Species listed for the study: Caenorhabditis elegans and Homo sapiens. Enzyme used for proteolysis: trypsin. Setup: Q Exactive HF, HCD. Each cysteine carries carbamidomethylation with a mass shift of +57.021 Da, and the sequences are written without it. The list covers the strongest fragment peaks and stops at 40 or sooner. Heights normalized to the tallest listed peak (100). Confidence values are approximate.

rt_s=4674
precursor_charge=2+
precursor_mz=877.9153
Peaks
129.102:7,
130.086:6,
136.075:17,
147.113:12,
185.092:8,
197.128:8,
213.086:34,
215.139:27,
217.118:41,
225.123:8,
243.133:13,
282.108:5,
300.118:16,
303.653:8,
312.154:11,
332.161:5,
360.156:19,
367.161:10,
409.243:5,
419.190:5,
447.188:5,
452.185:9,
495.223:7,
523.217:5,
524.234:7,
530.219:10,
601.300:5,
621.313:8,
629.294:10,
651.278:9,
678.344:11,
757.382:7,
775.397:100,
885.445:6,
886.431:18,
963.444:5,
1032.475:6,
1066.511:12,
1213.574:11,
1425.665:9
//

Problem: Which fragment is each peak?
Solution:
129.10 → y1-H2O
130.09 → y1-NH3
136.08 → Y immonium
147.11 → y1
185.09 → internal SP
213.09 → internal PD
215.14 → a2
225.12 → b2-H2O
243.13 → b2
282.11 → internal SPD-H2O
300.12 → internal SPD
312.15 → b3-H2O
360.16 → internal PDF
367.16 → internal PGPD
409.24 → y3
447.19 → internal SPDF
523.22 → internal PDFY
524.23 → b5-H2O
530.22 → internal PGPDY
621.31 → y5
629.29 → internal PGPDYV
651.28 → internal PDFYQ
678.34 → y6
757.38 → y7-H2O
775.40 → y7
885.45 → y8-H2O
886.43 → y8-NH3
1066.51 → y9
1213.57 → y10
1425.67 → y12

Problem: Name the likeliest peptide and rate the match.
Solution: ELSPDFYQPGPDYVK (prob. 99%)

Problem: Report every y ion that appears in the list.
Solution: y1, y3, y5, y6, y7, y9, y10 and y12.

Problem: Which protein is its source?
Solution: Junctophilin-1 (JPH1, Q9HDC5, Homo sapiens), residues 411 to 425.

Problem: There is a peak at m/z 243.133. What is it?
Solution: Ion: b2. m/z: 243.133. Corresponds to the first 2 residues (EL), charge 1+.

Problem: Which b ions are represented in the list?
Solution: b2.